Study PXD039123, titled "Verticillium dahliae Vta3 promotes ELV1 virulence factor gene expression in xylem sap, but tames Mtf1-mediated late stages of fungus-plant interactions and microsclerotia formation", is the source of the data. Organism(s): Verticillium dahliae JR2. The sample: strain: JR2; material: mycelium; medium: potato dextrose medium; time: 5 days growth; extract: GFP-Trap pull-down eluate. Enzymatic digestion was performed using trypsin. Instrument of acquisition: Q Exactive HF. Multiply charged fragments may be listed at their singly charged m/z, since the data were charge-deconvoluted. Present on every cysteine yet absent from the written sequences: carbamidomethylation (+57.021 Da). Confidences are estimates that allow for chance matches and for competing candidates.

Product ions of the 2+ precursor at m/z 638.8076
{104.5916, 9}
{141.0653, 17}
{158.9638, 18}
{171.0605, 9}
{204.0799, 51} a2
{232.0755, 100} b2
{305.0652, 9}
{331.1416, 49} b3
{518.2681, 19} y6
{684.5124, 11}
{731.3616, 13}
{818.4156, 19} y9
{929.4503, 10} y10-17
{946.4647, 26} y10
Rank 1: CAVQSNVAGGGTR
Estimated confidence: 0.90
Not ruled out: none
PTMs: only the fixed ones
Formula: C49H85N19O19S
Monoisotopic mass: 1275.5990 Da
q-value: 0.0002
Species: Verticillium dahliae